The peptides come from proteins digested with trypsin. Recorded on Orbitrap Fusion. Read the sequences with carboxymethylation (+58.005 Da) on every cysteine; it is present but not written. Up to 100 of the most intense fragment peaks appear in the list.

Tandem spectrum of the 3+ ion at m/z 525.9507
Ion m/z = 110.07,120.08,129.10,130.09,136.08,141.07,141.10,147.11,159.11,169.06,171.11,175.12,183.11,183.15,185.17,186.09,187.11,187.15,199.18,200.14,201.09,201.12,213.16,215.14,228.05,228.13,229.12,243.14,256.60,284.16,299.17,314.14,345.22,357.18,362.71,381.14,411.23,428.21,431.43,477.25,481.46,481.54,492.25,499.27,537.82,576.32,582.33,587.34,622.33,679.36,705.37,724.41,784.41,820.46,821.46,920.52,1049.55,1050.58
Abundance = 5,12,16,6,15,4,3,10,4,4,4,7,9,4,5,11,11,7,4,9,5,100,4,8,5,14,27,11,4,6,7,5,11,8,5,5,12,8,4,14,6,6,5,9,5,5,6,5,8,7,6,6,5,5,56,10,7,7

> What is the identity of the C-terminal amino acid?
Lysine [K].

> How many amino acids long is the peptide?
Length: 14 residues.

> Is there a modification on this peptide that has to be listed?
The answer is no.

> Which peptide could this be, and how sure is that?
DLANLEVPHELPTK
Posterior probability: 99%

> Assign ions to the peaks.
ion	m/z
y_1	147.11
y_3	345.22
y_5	587.34
y_6	724.41
y_6++	362.71
y_7	821.46
y_7++	411.23
y_8	920.52
y_9	1049.55
b_2	229.12
y_1-H2O	129.10
y_1-NH3	130.09
a_2	201.12
internal AN	186.09
internal NL-CO	200.14
internal LE-CO	215.14
internal NL	228.13
internal LE	243.14
internal LAN	299.17
internal NLE	357.18
internal PHEL	477.25
imm(H)	110.07

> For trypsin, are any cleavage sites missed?
Zero missed sites.